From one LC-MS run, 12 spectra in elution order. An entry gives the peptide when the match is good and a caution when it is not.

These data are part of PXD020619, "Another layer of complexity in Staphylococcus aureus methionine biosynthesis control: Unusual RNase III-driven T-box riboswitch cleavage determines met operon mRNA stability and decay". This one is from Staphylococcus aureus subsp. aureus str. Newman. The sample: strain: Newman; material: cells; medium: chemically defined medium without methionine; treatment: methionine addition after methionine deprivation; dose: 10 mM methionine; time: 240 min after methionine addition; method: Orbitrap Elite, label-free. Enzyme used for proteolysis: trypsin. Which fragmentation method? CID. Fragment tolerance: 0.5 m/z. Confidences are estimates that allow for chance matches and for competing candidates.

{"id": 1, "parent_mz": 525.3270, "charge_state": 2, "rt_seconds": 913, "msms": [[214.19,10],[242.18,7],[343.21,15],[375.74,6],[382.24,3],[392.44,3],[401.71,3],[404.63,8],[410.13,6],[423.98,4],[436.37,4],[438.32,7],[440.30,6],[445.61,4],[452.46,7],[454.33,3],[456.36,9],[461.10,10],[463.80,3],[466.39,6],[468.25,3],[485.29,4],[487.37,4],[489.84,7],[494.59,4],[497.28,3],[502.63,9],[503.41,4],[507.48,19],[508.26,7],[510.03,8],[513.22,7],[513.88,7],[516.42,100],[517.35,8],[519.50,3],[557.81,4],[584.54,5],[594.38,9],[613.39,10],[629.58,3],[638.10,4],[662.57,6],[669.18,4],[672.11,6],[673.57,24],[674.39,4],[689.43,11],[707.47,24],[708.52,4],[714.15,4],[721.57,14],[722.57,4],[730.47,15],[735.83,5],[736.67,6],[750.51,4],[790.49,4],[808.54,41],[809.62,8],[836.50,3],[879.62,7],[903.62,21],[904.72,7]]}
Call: (+57.02)-LASHKLPVK
Probability: 75%
Precursor neutral mass: 1048.639 Da
Matched peaks:
214.19,a2
242.18,b2
343.21,y3
456.36,y4
466.39,b4
516.42,p-H2O^2+
584.54,y5
594.38,b5
689.43,b6-H2O
707.47,b6
708.52,b6 iso1
721.57,y6
722.57,y6 iso1
790.49,y7-H2O
808.54,y7
809.62,y7 iso1
879.62,y8
903.62,b8
904.72,b8 iso1

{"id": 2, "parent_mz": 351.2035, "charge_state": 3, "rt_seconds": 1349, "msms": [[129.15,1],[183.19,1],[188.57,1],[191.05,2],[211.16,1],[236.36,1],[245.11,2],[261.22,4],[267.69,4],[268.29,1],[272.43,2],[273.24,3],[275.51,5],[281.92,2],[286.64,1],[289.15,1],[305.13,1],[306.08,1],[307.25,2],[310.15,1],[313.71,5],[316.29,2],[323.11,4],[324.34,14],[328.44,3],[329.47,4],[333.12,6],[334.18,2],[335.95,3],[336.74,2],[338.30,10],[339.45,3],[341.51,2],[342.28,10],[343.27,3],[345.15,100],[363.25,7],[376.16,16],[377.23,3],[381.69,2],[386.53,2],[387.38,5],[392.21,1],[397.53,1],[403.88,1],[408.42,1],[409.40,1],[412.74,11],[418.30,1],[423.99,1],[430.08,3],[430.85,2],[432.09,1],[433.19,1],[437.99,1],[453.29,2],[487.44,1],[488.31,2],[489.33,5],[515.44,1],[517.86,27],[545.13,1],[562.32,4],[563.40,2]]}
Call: QVVVHIN(+0.98)GGK
Probability: 95%
Matched intensity: 48%
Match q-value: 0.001
Precursor neutral mass: 1050.589 Da
Matched peaks:
245.11,y5^2+
261.22,y3
313.71,y6^2+
345.15,p-H2O^3+
363.25,y7^2+
376.16,y4
377.23,y4 iso1
412.74,y8^2+
489.33,y5

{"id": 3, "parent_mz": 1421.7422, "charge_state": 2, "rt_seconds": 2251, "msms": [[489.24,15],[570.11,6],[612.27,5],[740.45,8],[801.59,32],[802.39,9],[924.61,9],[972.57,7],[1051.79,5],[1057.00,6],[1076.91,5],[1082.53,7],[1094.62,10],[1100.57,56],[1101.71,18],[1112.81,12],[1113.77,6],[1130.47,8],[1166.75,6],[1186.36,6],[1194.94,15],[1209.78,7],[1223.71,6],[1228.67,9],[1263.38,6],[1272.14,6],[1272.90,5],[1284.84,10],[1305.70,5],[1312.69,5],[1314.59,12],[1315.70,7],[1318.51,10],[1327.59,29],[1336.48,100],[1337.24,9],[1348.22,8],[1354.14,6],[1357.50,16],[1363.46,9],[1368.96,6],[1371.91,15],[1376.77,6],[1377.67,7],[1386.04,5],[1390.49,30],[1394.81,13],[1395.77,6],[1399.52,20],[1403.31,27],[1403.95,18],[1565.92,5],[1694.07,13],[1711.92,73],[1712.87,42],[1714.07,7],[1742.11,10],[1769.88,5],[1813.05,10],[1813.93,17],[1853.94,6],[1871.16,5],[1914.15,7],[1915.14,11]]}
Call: VAPWGTQSTTTPTTPSKPTTPSKPSTGK isolated at M+1
Probability: 99%
Matched intensity: 53%
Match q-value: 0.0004
Precursor neutral mass: 2841.470 Da (M+1 peak)
Matched peaks:
489.24,y5
612.27,b6
740.45,b7
801.59,y8
802.39,y8 iso1
1051.79,y21^2+
1082.53,y11-H2O
1100.57,y11
1101.71,y11 iso1
1130.47,b11
1194.94,y24^2+
1228.67,y12
1315.70,y13
1336.48,y26^2+
1348.22,b27^2+
1371.91,y27^2+
1394.81,y14-H2O
1711.92,y17
1712.87,y17 iso1
1813.05,y18
1914.15,y19

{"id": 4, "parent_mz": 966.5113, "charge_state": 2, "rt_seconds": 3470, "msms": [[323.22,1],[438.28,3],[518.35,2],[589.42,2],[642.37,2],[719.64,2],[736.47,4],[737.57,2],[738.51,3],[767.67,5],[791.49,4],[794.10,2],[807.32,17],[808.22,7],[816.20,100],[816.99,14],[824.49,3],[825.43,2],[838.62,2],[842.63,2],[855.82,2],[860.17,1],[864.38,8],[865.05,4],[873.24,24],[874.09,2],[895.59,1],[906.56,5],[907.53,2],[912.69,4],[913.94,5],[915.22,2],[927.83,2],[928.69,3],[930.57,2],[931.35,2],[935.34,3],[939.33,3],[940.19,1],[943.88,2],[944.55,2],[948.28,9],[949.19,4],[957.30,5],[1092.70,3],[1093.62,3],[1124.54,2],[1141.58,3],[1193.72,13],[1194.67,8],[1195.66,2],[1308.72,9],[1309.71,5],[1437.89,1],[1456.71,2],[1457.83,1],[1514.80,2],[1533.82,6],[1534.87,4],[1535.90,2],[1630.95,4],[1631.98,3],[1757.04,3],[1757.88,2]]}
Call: SVNPPKDTWVAFATNKR isolated at M+1
Probability: 99%
Matched intensity: 65%
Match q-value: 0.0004
Precursor neutral mass: 1931.008 Da (M+1 peak)
Matched peaks:
518.35,y4
589.42,y5
736.47,y6
738.51,b7
767.67,y13^2+
807.32,y7 or y14-H2O^2+
816.20,y14^2+
873.24,y15^2+
906.56,y8
907.53,y8 iso1
1092.70,y9
1093.62,y9 iso1
1124.54,b10
1193.72,y10
1194.67,y10 iso1
1195.66,b11
1308.72,y11
1309.71,y11 iso1
1514.80,b14
1533.82,y13
1534.87,y13 iso1
1630.95,y14
1631.98,y14 iso1
1757.04,b16
1757.88,b16 iso1

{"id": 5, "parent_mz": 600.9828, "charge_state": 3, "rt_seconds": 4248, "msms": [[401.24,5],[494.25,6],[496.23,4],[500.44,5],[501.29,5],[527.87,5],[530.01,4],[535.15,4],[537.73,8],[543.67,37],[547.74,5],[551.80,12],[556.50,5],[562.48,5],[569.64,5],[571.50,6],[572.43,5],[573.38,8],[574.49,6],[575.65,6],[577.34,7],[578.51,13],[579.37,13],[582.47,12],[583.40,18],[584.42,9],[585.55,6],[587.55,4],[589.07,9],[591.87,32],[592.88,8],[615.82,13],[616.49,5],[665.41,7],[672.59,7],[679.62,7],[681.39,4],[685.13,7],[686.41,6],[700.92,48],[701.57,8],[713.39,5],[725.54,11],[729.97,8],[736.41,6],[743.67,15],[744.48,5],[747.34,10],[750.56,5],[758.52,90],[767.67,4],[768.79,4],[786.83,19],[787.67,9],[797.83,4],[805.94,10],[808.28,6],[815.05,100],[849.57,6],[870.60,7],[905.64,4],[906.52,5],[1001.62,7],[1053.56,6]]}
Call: ATIDGLQNLKN(+0.98)AEDVAK
Probability: 65%
Competing matches: ATIDGLQN(+0.98)LKNAEDVAK (15%)
These differ only in where the modification sits.
Precursor neutral mass: 1799.927 Da
Matched peaks, taking the likeliest candidate:
401.24,b4
543.67,y15^3+
551.80,y10^2+
615.82,y11^2+
681.39,b7-H2O
700.92,y13^2+
747.34,y7
758.52,y14^2+
805.94,y15-H2O^2+
815.05,y15^2+

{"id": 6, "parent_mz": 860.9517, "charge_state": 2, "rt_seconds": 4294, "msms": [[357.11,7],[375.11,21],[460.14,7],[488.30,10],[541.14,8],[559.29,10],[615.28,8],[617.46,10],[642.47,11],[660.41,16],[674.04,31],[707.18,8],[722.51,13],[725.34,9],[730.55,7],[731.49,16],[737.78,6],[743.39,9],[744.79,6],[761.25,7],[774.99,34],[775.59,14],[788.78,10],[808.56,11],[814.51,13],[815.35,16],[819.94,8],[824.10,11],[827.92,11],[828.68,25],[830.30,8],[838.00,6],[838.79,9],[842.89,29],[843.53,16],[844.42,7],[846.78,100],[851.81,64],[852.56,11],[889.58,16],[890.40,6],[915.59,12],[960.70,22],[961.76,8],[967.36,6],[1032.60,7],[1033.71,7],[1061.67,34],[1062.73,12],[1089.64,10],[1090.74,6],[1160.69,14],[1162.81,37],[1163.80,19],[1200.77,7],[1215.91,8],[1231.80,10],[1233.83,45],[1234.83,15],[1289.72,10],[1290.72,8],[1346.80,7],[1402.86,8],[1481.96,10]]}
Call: (+57.02)-DSDIATTATKVELATK
Probability: 65%
Competing matches: D(+57.02)SDIATTATKVELATK (20%)
These differ only in where the modification sits.
Precursor neutral mass: 1719.889 Da
Matched peaks, taking the likeliest candidate:
357.11,b3-H2O
375.11,b3
488.30,b4
559.29,b5
617.46,y12^2+
642.47,y6-H2O or b6-H2O
660.41,b6 or y6
674.04,y13^2+
722.51,y14-H2O^2+
731.49,y14^2+
743.39,b7-H2O
774.99,y15^2+
814.51,b8-H2O
851.81,p-H2O^2+
889.58,y8
890.40,y8 iso1
915.59,b9-H2O
960.70,y9
961.76,y9 iso1
1033.71,a10
1061.67,y10
1062.73,y10 iso1
1160.69,b11
1162.81,y11
1163.80,y11 iso1
1215.91,y12-H2O
1233.83,y12
1234.83,y12 iso1
1289.72,b12
1290.72,b12 iso1
1346.80,y13
1402.86,b13

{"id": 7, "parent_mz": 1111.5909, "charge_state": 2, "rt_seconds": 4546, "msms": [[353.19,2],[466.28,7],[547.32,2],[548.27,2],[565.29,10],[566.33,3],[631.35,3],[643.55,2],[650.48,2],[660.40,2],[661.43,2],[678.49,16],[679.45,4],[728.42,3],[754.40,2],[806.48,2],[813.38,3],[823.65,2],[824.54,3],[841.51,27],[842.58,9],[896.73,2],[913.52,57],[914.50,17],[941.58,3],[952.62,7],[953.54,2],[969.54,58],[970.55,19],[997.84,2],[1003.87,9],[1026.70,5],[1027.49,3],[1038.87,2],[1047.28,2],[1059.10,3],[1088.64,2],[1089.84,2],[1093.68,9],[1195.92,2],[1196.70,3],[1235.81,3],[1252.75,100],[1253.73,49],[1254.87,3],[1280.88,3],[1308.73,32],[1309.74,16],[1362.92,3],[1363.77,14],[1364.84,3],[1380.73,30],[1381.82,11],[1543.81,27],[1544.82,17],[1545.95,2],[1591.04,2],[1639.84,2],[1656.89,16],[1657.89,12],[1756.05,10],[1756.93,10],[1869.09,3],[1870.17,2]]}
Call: TNHIVLYQPEIPANTGNIAR isolated at M+1
Probability: 98%
Matched intensity: 92%
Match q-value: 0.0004
Precursor neutral mass: 2221.167 Da (M+1 peak)
Matched peaks:
353.19,b3
466.28,b4
547.32,b5-H2O
565.29,b5
566.33,b5 iso1
631.35,y6
660.40,b6-H2O
661.43,b6-NH3
678.49,b6
679.45,b6 iso1
728.42,y7-NH3
813.38,a7
823.65,b7-H2O
824.54,b7-NH3
841.51,b7
842.58,b7 iso1
913.52,y9
914.50,y9 iso1
941.58,a8
952.62,b8-NH3
953.54,b8-NH3 iso1
969.54,b8
970.55,b8 iso1
1003.87,y18^2+
1026.70,y10
1235.81,y12-NH3
1252.75,y12
1253.73,y12 iso1
1308.73,b11
1309.74,b11 iso1
1363.77,y13-NH3
1364.84,y13-NH3 iso1
1380.73,y13
1381.82,y13 iso1
1543.81,y14
1544.82,y14 iso1
1639.84,y15-NH3
1656.89,y15
1657.89,y15 iso1
1756.05,y16
1756.93,y16 iso1
1869.09,y17
1870.17,y17 iso1

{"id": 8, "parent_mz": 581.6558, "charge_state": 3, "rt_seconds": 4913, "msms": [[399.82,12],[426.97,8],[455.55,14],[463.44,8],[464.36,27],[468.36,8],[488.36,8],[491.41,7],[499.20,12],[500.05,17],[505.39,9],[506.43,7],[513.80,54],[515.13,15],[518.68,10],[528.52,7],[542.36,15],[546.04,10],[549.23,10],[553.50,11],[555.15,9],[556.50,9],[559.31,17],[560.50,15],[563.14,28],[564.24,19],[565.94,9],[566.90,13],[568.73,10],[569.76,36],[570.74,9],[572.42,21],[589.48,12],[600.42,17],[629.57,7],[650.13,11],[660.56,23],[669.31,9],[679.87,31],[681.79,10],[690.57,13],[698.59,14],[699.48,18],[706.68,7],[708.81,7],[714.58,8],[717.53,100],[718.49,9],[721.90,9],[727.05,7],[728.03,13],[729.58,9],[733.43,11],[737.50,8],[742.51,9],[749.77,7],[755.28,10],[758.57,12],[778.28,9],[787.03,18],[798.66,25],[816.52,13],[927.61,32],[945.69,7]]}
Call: (+57.02)-LKEQLEEVGATVEIK
Probability: 30%
Competing matches: (+57.02)-LKEQLEEVGATVELK (30%)
These differ only by I and L, which have the same mass.
Precursor neutral mass: 1741.946 Da
Matched peaks, taking the likeliest candidate:
464.36,b7^2+ or y9-H2O^2+
488.36,y4
513.80,b8^2+
542.36,b9^2+
556.50,b4
589.48,y5
660.56,y6
717.53,y7
718.49,y7 iso1
742.51,b13^2+
787.03,y14^2+
816.52,y8
927.61,b7
945.69,y9

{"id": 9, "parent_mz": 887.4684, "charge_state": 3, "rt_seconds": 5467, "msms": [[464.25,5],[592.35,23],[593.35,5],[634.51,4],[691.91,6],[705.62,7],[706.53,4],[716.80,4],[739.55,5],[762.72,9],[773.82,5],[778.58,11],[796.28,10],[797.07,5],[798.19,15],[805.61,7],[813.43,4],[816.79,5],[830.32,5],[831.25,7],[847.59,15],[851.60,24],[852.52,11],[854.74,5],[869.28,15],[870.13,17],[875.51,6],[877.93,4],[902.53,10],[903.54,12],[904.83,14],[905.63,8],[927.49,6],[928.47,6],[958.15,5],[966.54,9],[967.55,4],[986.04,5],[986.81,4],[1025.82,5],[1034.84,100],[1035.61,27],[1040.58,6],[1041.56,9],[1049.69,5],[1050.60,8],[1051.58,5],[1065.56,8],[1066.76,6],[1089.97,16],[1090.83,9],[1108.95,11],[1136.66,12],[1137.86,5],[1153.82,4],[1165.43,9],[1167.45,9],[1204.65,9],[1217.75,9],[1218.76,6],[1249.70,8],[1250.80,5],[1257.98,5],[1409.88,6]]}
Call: VNIHQPGPGVGGHC(+57.02)LAVDPYFIIAK isolated at M+1
Probability: 95%
Matched intensity: 52%
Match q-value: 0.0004
Precursor neutral mass: 2659.383 Da (M+1 peak)
Matched peaks:
464.25,b4
592.35,b5
593.35,b5 iso1
762.72,b15^2+
778.58,y22^3+
798.19,b16^2+
831.25,y15^2+
847.59,b17^2+
851.60,y7
852.52,y7 iso1
904.83,b18^2+
966.54,y8
967.55,y8 iso1
986.04,y19^2+
1034.84,y20^2+
1065.56,y9
1108.95,b21^2+
1136.66,y10
1137.86,y10 iso1
1165.43,b22^2+
1167.45,y22^2+
1249.70,y11
1409.88,y12

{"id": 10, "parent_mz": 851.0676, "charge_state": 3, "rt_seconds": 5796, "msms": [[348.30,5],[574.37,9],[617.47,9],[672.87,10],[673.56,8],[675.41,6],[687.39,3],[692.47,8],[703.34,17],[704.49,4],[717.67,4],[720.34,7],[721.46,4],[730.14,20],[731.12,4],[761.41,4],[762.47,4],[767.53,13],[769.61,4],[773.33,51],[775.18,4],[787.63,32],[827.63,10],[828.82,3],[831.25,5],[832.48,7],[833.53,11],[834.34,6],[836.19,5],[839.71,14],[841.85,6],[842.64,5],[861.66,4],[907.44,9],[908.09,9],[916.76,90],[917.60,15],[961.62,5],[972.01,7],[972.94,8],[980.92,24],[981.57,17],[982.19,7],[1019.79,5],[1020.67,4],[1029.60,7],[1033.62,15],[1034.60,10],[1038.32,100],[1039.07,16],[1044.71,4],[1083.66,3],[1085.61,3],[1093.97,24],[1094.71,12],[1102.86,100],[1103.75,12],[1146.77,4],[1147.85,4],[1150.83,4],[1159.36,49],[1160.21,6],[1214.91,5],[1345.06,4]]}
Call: AYLENEEEDNPTIGDM(+57.02)IGDKLK
Probability: 35%
Competing matches: AYLENEEEDNPTIGDMIGDK(+57.02)LK (25%); AYLENEEEDNPTIGDMIGD(+57.02)KLK (10%); AYLENEEEDNPTIGD(+57.02)MIGDKLK (5%)
These differ only in where the modification sits.
Precursor neutral mass: 2550.181 Da
Matched peaks, taking the likeliest candidate:
348.30,b3
672.87,y12^2+
673.56,y6
692.47,y18^3+ or a6
703.34,b12^2+ or b6-NH3
720.34,b6
730.14,y13^2+
773.33,y20^3+
787.63,y14^2+
827.63,y21^3+
861.66,y7
907.44,y16-H2O^2+
916.76,y16^2+
980.92,y17^2+
1033.62,y9
1034.60,y9 iso1
1038.32,y18^2+
1093.97,y19-NH3^2+ or y19-H2O^2+
1102.86,y19^2+
1159.36,y20^2+

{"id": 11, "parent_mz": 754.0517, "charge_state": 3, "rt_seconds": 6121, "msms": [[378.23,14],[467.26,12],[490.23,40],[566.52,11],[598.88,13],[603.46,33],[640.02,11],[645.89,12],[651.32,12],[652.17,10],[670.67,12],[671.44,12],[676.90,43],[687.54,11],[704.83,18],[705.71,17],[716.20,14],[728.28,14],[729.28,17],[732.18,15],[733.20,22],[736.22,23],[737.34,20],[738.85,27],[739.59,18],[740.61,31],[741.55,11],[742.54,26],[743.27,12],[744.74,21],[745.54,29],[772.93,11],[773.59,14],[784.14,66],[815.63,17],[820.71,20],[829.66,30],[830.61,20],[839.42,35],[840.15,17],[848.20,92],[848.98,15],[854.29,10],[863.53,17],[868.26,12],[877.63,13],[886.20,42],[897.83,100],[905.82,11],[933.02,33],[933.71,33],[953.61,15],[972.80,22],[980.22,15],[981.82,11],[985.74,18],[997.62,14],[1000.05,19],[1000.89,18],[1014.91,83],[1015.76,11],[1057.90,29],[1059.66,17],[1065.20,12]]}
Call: (+57.02)-LKPEDTIVTFDNGGIIGDGNK
Probability: 50%
Competing matches: LK(+57.02)PEDTIVTFDNGGIIGDGNK (15%)
These differ only in where the modification sits.
Precursor neutral mass: 2259.133 Da
Matched peaks, taking the likeliest candidate:
490.23,y5
603.46,y6
716.20,b12^2+
744.74,b13^2+
772.93,b14^2+
773.59,y8
829.66,b15^2+
886.20,b16^2+
933.02,y18^2+
953.61,b8
981.82,y19^2+
1057.90,b20^2+
1059.66,y11

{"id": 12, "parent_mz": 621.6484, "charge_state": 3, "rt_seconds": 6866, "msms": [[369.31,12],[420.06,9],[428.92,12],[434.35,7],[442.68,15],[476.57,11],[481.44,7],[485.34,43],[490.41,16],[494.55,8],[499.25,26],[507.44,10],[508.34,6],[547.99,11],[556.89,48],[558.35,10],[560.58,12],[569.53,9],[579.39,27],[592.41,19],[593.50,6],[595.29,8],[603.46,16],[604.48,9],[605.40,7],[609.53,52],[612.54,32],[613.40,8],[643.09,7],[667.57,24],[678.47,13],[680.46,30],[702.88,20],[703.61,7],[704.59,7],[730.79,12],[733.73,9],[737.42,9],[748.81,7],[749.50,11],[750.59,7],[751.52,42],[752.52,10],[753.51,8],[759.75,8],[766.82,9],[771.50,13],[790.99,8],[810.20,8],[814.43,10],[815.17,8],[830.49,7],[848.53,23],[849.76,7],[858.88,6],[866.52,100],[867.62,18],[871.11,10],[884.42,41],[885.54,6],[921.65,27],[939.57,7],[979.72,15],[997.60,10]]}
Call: LN(+0.98)HQQDFIDATFTALK
Probability: 65%
Competing matches: LNHQ(+0.98)QDFIDATFTALK (15%); LNHQQ(+0.98)DFIDATFTALK (10%)
These differ only in where the modification sits.
Precursor neutral mass: 1861.923 Da
Matched peaks, taking the likeliest candidate:
369.31,b6^2+
481.44,y9-H2O^2+
490.41,y9^2+ or b8-H2O^2+
499.25,b8^2+
547.99,b9-H2O^2+
556.89,b9^2+
579.39,y5
592.41,b10^2+
612.54,y11-H2O^2+
643.09,b11^2+
680.46,y6
737.42,b6
749.50,y13^2+
751.52,y7
752.52,y7 iso1
766.82,b13^2+
858.88,b15^2+
866.52,y8
867.62,y8 iso1
884.42,b7
885.54,b7 iso1
979.72,y9
997.60,b8